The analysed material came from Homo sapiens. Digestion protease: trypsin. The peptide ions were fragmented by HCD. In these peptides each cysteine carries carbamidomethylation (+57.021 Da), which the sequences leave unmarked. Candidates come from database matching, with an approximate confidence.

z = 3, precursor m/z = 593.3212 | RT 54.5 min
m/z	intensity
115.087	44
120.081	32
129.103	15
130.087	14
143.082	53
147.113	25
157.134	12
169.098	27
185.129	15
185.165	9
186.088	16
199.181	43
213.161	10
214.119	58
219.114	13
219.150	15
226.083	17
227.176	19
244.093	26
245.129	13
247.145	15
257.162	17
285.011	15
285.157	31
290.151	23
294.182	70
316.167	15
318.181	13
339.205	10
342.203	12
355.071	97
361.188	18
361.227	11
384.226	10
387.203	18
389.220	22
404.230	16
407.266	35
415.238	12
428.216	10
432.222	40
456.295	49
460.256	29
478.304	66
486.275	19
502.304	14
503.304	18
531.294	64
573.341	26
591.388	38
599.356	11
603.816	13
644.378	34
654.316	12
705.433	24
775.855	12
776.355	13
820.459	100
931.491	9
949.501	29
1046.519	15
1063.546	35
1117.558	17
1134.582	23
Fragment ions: y1 = 147.113, y2 = 294.182, y3 = 407.266, y4 = 478.304, y5 = 591.388, y6 = 705.433, y7 = 820.459, y8 = 949.501, y9 = 1063.546, y10 = 1134.582, b2 = 143.082, b3 = 214.119, b4 = 285.157, b5 = 432.222, b6 = 531.294, b7 = 644.378, y1-H2O = 129.103, y1-NH3 = 130.087, y8-H2O = 931.491, y9-NH3 = 1046.519, y10-NH3 = 1117.558, a2 = 115.087, a4 = 257.162, a5 = 404.230, int LA-CO = 157.134, int LA = 185.129, int VL-CO = 185.165, int AN = 186.088, int VL = 213.161, int AF = 219.114, int FV-CO = 219.150, int NE-H2O = 226.083, int NE = 244.093, int FV = 247.145, int AAF = 290.151, int AFV = 318.181, int AAAF = 361.188, int AAFV = 389.220, int LANE = 428.216, immonium F = 120.081
What it could be: {"AAAAFVLANEN[Deamidated]NIALFK": "90%", "AAAAFVLANENN[Deamidated]IALFK": "5%"}
The fragments leave the site open.
Modified residues: deamidation on N11
Backbone bonds with an ion: 15 of 16